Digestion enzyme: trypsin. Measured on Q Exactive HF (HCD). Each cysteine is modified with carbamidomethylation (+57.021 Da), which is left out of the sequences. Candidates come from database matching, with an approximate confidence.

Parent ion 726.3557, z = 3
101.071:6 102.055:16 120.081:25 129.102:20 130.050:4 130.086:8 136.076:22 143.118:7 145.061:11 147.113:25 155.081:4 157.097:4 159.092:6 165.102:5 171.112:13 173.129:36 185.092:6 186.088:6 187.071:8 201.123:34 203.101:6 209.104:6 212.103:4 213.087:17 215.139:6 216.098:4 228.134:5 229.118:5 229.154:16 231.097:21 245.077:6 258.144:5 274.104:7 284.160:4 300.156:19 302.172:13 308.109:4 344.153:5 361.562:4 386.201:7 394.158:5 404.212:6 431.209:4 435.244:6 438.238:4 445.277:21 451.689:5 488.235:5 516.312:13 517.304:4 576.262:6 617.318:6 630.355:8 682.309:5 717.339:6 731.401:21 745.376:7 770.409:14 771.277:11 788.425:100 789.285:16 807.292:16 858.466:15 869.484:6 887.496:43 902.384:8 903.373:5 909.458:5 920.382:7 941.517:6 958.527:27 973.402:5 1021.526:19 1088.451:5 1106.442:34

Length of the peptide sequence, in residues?
Length: 22 residues.

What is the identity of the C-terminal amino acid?
Lysine (K)

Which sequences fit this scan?
SGETEDSTIADIAVGTNAGQIK
Confidence in the match: 99%

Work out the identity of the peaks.
788.425 is y8, 887.496 is y9, 1106.442 is b11, 201.123 is int(DI-CO), 958.527 is y10, 147.113 is y1, 445.277 is y4, 231.097 is int(ET), 731.401 is y7, 129.102 is y1-H2O, 300.156 is int(IAD), 213.087 is int(ET-H2O), 102.055 is immonium E, 807.292 is b8, 789.285 is b8-H2O, 770.409 is y8-H2O, 516.312 is y5, 302.172 is int(STI), 171.112 is int(AV), 145.061 is b2, 130.086 is y1-NH3, 902.384 is b9-H2O, 630.355 is y6, 187.071 is int(GE), 274.104 is b3, 386.201 is y8-NH3++, 920.382 is b9, 143.118 is int(AV-CO), 869.484 is y9-H2O, 245.077 is int(ED), 203.101 is int(ET-CO), 101.071 is immonium Q, 435.244 is y9-H2O++, 186.088 is int(NA), 215.139 is int(TI), 941.517 is y10-NH3, 228.134 is int(AVG), 229.118 is int(DI), 1088.451 is b11-H2O, 973.402 is b10-H2O, 344.153 is int(GTNA), 258.144 is int(VGT), 284.160 is int(STI-H2O), 157.097 is int(VG), 216.098 is int(TN)

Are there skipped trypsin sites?
No site was missed.